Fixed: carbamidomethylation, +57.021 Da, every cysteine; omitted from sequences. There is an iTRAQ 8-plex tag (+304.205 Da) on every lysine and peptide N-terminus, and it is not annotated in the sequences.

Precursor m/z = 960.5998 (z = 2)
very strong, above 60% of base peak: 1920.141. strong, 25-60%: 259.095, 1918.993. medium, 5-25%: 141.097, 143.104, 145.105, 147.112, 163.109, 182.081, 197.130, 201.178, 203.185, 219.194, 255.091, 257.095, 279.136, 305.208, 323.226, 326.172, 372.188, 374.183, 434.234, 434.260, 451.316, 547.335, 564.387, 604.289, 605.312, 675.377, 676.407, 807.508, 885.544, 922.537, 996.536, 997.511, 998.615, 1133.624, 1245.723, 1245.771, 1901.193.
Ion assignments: 434.260: b_1; 451.316: y_1; 547.335: b_2; 885.544: b_5; 922.537: y_6; 998.615: b_6; 1245.771: y_9
Plausible peptides: {"ELQPLIDSGVLK": "near certain"}
Molecular formula: C73[13C]14H150N20[15N]2O25
Calculated monoisotopic mass: 1919.1553 Da
Explained intensity: 18%
Backbone bonds with an ion: 6 of 11
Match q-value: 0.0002

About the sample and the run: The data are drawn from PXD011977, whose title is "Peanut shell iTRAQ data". The specimen is from Arachis hypogaea. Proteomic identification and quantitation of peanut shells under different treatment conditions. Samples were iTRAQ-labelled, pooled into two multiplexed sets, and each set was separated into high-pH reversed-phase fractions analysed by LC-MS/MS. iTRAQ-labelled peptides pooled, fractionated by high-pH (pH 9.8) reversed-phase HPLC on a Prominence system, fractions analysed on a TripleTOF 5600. The protease here was trypsin. Recorded on TripleTOF 5600.